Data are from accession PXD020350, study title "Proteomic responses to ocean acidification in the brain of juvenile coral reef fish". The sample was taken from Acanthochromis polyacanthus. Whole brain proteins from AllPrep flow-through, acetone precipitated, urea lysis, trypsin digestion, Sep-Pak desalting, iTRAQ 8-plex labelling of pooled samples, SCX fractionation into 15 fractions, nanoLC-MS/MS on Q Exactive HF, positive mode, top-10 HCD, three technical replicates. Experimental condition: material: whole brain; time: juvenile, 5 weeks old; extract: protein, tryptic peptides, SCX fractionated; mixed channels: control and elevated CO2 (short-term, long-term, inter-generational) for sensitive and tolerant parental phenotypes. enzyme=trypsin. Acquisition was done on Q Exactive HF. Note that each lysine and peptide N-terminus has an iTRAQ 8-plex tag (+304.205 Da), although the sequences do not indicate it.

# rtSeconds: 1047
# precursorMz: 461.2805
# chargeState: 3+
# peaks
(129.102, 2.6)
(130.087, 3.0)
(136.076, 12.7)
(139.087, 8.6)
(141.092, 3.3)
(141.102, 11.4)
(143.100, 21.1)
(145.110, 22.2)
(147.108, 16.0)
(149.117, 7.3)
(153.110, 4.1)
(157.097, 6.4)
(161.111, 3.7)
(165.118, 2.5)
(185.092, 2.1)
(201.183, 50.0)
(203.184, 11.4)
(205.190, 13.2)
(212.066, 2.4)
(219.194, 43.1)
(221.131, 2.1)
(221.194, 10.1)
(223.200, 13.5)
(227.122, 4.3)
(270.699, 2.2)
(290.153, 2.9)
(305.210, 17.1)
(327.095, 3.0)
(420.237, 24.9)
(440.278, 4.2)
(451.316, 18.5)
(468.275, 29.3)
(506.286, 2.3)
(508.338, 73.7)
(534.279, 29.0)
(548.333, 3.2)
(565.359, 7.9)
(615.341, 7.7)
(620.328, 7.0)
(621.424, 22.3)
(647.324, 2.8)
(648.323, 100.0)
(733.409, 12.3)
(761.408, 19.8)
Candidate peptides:
* DNNILGK (prob. 50%)
* DNNLLGK (prob. 50%)
The I/L forms fit the peaks equally well.
Measured neutral mass: 1380.820 Da
What each peak is (top candidate): 305.210 is intact tag | 420.237 is b1+ | 451.316 is y1+ | 506.286 is a2+ | 508.338 is y2+ | 534.279 is b2+ | 620.328 is a3+ | 621.424 is y3+ | 648.323 is b3+ | 733.409 is a4+ | 761.408 is b4+